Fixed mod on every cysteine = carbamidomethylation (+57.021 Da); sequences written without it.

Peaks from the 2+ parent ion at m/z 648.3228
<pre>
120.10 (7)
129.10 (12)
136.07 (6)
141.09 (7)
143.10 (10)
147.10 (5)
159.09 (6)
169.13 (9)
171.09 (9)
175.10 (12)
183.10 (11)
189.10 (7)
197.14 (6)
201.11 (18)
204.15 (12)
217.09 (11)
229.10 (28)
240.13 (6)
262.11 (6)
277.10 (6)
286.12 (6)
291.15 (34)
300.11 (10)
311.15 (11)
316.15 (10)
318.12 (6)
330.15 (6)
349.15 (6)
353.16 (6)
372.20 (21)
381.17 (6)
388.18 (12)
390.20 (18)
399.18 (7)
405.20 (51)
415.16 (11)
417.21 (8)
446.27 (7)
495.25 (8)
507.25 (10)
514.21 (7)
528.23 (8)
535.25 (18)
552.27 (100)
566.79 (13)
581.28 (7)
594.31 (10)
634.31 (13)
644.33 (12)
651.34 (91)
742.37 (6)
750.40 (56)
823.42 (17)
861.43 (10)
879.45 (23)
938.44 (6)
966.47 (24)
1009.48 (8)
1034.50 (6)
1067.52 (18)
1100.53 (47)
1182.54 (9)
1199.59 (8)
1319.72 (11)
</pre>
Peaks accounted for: none made
Call: unassigned

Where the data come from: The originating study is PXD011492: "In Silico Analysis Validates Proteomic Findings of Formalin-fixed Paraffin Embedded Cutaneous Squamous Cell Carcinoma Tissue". Sample: Homo sapiens. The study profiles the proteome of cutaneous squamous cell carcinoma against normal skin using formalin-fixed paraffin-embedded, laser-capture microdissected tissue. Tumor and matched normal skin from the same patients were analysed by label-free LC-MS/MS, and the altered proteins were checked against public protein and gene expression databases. Proteolysis: trypsin. Mass spectrometer: LTQ Orbitrap.